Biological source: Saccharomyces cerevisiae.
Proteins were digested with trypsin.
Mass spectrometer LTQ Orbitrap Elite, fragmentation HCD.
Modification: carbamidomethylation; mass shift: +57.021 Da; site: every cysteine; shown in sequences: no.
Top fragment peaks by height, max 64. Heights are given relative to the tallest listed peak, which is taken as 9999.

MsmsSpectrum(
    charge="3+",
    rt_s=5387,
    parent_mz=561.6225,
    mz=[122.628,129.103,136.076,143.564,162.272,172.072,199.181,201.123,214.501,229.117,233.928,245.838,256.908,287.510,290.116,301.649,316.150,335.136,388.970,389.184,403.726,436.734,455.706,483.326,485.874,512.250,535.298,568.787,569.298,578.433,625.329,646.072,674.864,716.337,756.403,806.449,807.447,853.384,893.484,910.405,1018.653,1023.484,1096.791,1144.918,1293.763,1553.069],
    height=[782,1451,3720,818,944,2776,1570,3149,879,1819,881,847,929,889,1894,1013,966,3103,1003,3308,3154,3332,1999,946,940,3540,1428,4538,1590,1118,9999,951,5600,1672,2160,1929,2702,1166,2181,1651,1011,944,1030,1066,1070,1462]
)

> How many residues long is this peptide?
15 residues.

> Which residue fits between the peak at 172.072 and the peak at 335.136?
The gap comes to 163.064. The residue that fits is tyrosine (Y), residue mass 163.063.

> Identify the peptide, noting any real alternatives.
* GNYVIIIGHNPDENK	almost certain

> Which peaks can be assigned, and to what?
853.384 -> y(7); 910.405 -> y(8); 455.706 -> y(8)^2+; 1023.484 -> y(9); 512.250 -> y(9)^2+; 568.787 -> y(10)^2+; 625.329 -> y(11)^2+; 674.864 -> y(12)^2+; 756.403 -> y(13)^2+; 172.072 -> b(2); 335.136 -> b(3); 129.103 -> y(1)-H2O; 136.076 -> Y immonium